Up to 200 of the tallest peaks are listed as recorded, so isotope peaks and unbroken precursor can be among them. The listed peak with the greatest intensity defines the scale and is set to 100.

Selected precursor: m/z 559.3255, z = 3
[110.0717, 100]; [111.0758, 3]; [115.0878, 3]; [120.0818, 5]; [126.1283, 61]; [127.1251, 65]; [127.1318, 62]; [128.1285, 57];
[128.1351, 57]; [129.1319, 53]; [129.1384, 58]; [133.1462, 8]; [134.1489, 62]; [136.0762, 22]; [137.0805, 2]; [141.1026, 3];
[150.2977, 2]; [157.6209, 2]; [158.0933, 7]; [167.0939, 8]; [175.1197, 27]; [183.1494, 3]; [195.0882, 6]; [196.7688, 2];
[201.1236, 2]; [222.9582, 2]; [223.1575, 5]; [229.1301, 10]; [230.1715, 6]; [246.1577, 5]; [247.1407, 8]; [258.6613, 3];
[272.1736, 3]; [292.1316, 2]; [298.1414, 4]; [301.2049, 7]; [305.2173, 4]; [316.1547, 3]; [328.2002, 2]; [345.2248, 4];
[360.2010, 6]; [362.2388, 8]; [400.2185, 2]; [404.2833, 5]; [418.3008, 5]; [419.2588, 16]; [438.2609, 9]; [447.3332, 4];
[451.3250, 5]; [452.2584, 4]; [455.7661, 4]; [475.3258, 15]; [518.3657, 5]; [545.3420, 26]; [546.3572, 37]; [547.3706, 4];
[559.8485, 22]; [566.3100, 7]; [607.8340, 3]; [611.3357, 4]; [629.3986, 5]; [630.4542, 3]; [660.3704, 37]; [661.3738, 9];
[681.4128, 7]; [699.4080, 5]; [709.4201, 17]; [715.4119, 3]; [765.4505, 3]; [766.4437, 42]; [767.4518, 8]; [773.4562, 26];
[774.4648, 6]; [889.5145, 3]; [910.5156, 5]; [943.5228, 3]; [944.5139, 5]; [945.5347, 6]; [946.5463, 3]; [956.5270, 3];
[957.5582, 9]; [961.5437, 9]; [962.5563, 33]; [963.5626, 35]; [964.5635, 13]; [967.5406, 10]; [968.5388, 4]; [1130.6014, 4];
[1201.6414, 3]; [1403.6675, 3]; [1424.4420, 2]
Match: (+304.21)-GLAYGHIDTVVAR, probability 90%
PTMs: a TMTpro tag on the N-terminus
Molecular formula: C69[13C]7H123N19[15N]2O21
Share of listed intensity explained: 78%
Source protein: E3 ubiquitin-protein ligase Praja-1 (Pja1, O55176)
Position in protein: 74-86
Neutral mass: 1674.955 Da
Order not fixed by the main ion series: T9-V10
Marked peaks: imm(H) 110.0717 | imm(H) isotope 111.0758 | reporter 126.1283 | reporter 127.1251 | reporter 127.1318 | reporter 128.1285 | reporter 128.1351 | reporter 129.1319 | reporter 129.1384 | reporter 133.1462 | reporter 134.1489 | imm(Y) 136.0762 | imm(Y) isotope 137.0805 | y1-NH3+ 158.0933 | internal GH-CO 167.0939 | y1+ 175.1197 | internal GH 195.0882 | internal TV 201.1236 | y2-NH3+ 229.1301 | y2+ 246.1577 | internal AYG 292.1316 | internal DTV-H2O 298.1414 | intact tag 305.2173 | internal DTV 316.1547 | y3-NH3+ 328.2002 | y3+ 345.2248 | b1+ 362.2388 | a2+ 447.3332 | b6++ 452.2584 | y8++ 455.7661 | b2+ 475.3258 | a3+ 518.3657 | y5+ 545.3420 | b3+ 546.3572 | b8++ 566.3100 | b9-H2O++ 607.8340 | y6+ 660.3704 | y6+ isotope 661.3738 | b4+ 709.4201 | b5+ 766.4437 | b5+ isotope 767.4518 | y7+ 773.4562 | y7+ isotope 774.4648 | y8+ 910.5156 | y9+ 967.5406 | y9+ isotope 968.5388 | y10+ 1130.6014 | y11+ 1201.6414

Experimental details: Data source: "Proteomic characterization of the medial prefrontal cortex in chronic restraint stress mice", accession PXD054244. Sampled organism(s): Mus musculus. Experimental condition: material: medial prefrontal cortex. The peptides result from digestion with trypsin. Source instrument: Orbitrap Fusion Lumos.